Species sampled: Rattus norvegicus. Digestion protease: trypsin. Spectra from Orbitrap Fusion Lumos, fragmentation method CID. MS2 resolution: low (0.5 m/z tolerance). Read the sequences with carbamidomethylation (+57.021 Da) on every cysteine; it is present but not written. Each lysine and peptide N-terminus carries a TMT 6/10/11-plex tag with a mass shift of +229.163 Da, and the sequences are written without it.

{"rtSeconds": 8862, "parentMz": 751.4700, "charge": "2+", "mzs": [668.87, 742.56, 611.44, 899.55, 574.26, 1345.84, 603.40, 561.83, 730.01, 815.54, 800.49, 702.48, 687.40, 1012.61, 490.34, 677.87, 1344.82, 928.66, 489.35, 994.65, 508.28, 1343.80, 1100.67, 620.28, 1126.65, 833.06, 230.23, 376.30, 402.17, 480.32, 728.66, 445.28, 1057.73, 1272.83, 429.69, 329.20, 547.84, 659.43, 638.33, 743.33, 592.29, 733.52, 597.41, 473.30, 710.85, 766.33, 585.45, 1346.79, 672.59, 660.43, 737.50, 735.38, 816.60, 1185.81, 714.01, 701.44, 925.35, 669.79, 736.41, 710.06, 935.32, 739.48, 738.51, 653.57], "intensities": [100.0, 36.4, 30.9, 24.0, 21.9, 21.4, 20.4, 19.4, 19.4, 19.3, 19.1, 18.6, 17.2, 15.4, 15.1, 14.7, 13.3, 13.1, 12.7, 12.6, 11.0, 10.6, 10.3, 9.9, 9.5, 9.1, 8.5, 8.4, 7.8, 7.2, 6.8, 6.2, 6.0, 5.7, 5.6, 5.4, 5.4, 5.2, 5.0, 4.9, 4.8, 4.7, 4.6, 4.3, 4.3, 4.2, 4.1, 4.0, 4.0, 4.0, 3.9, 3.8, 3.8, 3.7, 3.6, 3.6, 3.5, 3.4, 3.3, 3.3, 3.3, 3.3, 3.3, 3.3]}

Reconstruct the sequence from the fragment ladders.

Precursor m/z = 751.4700, charge = 2+, neutral mass = 1500.925 Da.

For the y series, read from the C-terminus and start from water plus a proton (19.018):
y1 376.30: +357.28 = K(+229.16)
y2 490.34: +114.04 = N
y3 603.40: +113.06 = L/I
y4 702.48: +99.08 = V
y5 815.54: +113.06 = L/I
y6 928.66: +113.12 = L/I
y7 1057.73: +129.07 = E
y? 1185.81: +128.08 = possibly Q, or A + G
Remaining mass between the last y ion and MH+: 316.12 = S with the terminal +229.16

For the b series, read from the N-terminus and start from a proton (1.007):
b? 445.28: +444.27 = possibly N + T, or Q + S, after taking off the terminal +229.16
b? 574.26: +128.98 = E
b? 687.40: +113.14 = L/I
b? 800.49: +113.09 = L/I
b? 899.55: +99.06 = V
b? 1012.61: +113.06 = L/I
b? 1126.65: +114.04 = N
The last b ion falls 357.27 short of MH+ minus water, which corresponds to K(+229.16)

So far the sequence reads S[gap 128.08]ELLVLNK, with masses in place of the unread parts. Mass does not tell L from I, so L stands for either.

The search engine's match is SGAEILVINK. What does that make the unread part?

- GA: calculated 128.059, observed 128.08
Calculated mass 1500.928 Da; observed 1500.925 Da.

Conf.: 99%
Peaks accounted for:
376.30  y1
445.28  b3
473.30  y2-NH3
490.34  y2
574.26  b4
585.45  y3-H2O
603.40  y3
659.43  a5
687.40  b5
702.48  y4
742.56  p-H2O++
800.49  b6
815.54  y5
816.60  y5 13C
899.55  b7
928.66  y6
994.65  b8-H2O
1012.61  b8
1057.73  y7
1126.65  b9
1185.81  y9